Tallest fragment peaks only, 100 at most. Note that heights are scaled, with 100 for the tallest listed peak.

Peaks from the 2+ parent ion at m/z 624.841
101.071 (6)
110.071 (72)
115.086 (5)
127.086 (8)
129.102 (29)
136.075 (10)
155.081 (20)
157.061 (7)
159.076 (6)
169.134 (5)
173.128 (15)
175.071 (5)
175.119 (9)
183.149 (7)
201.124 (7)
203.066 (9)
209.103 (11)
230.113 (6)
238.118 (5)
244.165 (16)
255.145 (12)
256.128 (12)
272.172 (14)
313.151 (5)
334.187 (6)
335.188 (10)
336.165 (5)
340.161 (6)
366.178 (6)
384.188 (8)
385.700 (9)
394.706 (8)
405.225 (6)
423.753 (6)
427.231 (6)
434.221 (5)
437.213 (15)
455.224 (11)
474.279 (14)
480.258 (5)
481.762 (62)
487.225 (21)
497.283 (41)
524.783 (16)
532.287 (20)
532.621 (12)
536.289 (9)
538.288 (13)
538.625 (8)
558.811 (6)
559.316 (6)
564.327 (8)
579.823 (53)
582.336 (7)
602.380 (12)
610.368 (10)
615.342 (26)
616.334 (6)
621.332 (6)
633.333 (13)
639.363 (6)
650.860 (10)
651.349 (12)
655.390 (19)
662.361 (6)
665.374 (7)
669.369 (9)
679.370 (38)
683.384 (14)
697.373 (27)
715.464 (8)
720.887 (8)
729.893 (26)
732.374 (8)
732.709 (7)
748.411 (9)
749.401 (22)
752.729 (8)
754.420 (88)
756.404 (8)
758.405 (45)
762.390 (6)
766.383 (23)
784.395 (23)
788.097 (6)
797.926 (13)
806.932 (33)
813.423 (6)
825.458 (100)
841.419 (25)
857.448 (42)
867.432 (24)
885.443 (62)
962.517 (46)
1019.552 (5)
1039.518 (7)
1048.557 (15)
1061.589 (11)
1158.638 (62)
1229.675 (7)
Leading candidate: SLSDMLKGKGGR
Estimated probability: 0.90
Share of listed intensity explained: 6%
Backbone bonds with an ion: 6 of 11
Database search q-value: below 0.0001
Species: Akkermansia muciniphila
Order not shown by the fragments: S1-L2, S3-D4, G8-G11
Peak assignments:
  175.119 y1
  474.279 y5
  602.380 y6
  715.464 y7
  423.753 y8(2+)
  1048.557 y10
  524.783 y10(2+)
  201.124 b2
  173.128 a2
  616.334 precursor-NH3(2+)
Another precursor seems to contribute: SDQRPLSTPGTGAAPVHAGSLPQPR/4 at m/z 625.08, with b2 203.066, y2 272.172, b4 487.225, y4 497.283, y5 610.368, y7 754.420, b7 784.395, y8 825.458, b8 885.443, y9 962.517, b10 1039.518, y10 1061.589, y11 1158.638, y12 1229.675

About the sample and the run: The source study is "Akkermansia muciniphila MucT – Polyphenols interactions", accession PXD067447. The sample is from Akkermansia muciniphila ATCC BAA-835. Peptides were generated by digestion with trypsin. Spectra from Orbitrap Exploris 480, fragmentation method HCD.